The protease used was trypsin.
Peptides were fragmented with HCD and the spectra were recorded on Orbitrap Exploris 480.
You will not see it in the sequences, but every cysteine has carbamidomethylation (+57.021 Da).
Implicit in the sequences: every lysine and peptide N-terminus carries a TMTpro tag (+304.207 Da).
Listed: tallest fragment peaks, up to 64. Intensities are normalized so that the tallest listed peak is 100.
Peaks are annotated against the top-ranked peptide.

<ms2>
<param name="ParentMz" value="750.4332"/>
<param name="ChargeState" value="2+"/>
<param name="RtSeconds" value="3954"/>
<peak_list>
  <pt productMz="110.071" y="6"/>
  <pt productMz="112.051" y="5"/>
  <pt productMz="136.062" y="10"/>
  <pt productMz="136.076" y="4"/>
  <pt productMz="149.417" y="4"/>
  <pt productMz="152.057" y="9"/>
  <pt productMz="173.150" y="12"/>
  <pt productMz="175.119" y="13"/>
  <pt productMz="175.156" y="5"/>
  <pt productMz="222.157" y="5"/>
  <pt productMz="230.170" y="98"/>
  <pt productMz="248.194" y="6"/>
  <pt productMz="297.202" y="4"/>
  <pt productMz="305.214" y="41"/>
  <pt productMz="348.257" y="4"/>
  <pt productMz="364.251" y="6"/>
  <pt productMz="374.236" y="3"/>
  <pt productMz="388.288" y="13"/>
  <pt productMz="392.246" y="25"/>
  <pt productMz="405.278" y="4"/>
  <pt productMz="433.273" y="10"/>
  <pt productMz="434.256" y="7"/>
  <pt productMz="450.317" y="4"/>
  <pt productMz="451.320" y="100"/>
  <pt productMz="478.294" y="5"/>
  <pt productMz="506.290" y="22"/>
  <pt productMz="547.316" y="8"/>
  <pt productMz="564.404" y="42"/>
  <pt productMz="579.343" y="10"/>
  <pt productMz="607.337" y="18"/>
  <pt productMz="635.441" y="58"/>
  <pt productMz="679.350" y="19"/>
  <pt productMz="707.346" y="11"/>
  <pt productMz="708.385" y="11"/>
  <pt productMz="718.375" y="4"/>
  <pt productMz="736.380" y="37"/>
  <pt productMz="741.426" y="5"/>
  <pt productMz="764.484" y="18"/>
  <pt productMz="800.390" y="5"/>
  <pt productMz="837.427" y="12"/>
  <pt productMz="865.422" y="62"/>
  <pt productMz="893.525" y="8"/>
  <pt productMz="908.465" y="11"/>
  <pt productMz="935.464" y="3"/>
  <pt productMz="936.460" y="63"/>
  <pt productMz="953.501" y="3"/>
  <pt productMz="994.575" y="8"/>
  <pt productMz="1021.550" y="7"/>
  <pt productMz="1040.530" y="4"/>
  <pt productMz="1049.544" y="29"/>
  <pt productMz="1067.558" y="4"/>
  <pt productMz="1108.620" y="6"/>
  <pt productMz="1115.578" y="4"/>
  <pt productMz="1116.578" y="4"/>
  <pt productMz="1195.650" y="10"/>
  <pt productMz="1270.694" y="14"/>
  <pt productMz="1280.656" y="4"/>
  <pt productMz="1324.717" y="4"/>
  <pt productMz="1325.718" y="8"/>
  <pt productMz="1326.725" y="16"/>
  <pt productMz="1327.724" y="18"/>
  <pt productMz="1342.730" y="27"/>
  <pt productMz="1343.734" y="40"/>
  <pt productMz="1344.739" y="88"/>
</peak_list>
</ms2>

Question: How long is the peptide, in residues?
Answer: Peptide length = 8 residues.

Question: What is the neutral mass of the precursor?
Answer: Result 1498.852 Da; calc: (m/z − 1.00728) × 2.

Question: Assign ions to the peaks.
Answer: 451.320 -> y1; 564.404 -> y2; 635.441 -> y3; 764.484 -> y4; 893.525 -> y5; 994.575 -> y6; 1108.620 -> y7; 392.246 -> b1; 506.290 -> b2; 607.337 -> b3; 736.380 -> b4; 865.422 -> b5; 936.460 -> b6; 1049.544 -> b7; 374.236 -> y4-NH3 2+; 718.375 -> b4-H2O; 364.251 -> a1; 478.294 -> a2; 579.343 -> a3; 708.385 -> a4; 837.427 -> a5; 908.465 -> a6; 1021.550 -> a7; 741.426 -> precursor-H2O 2+; 305.214 -> cleaved tag

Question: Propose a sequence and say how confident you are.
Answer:
* SNTEEALK: 99%

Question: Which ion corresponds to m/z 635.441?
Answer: The ion y3 accounts for m/z 635.441: the last 3 residues (ALK), charge 1+.